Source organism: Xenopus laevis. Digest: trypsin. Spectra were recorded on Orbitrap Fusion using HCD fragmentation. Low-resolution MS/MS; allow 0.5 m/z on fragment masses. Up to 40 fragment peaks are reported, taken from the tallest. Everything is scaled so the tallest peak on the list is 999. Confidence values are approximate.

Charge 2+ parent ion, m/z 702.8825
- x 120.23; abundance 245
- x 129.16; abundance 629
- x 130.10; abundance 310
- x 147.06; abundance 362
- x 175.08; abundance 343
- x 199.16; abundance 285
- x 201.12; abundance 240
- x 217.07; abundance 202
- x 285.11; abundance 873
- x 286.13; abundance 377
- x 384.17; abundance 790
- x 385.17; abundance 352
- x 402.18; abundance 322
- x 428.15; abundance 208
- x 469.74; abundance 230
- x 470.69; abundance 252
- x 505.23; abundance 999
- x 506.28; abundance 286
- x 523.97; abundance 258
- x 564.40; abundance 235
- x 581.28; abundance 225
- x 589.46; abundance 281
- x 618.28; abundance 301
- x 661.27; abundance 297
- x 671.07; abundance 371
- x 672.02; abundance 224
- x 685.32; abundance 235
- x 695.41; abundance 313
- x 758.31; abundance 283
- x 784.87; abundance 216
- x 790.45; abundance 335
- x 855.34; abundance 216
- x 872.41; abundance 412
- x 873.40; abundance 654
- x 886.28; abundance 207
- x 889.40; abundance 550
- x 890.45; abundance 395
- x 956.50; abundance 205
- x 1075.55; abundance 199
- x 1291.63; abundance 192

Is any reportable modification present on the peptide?
No, none to report.

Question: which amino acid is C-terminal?
K, that is, lysine.

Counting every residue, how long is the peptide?
It contains 13 residues.

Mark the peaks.
147.06  y1 +K
661.27  y6
790.45  y7 +E
889.40  y8 +V
1075.55  y10 +SV
1291.63  y12 +SE
201.12  b2 +IS
129.16  y1-H2O
890.45  y8 isotope

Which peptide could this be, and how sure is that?
ISESVVETAQTIK
Match confidence: confident